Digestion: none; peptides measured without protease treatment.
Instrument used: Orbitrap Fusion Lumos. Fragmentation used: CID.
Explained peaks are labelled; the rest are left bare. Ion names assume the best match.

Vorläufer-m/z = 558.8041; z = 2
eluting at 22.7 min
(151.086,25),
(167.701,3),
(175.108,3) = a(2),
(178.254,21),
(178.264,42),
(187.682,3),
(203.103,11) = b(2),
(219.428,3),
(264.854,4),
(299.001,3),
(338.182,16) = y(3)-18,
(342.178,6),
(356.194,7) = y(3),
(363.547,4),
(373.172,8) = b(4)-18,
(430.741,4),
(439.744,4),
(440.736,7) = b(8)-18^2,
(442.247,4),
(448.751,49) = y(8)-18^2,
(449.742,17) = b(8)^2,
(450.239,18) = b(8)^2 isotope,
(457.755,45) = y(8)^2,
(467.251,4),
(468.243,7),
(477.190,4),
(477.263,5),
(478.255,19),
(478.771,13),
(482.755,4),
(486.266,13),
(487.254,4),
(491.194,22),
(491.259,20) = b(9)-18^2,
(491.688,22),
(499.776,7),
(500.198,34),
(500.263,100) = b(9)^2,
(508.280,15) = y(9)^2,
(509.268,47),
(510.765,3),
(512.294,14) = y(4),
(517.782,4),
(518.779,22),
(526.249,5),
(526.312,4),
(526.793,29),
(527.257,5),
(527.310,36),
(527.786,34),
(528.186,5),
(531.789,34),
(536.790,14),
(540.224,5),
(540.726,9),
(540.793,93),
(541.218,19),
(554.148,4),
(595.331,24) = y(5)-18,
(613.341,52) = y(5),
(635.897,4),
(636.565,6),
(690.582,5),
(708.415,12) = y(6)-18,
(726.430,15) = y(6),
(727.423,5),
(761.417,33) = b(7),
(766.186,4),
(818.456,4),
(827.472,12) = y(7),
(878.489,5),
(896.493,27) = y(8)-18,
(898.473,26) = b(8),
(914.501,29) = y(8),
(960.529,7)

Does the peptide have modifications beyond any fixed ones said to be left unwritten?
No, nothing to report.

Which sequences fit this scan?
TTSTITRHTV
Confidence in the match: firm
Competing matches: none

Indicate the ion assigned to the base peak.
mz=500.263; ion=b(9)^2; description=the first 9 residues (TTSTITRHT), charge 2+

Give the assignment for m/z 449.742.
Peak at m/z 449.742, assigned b(8)^2: the first 8 residues (TTSTITRH), charge 2+.

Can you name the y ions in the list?
y3, y4, y5, y6, y7, y8 and y9.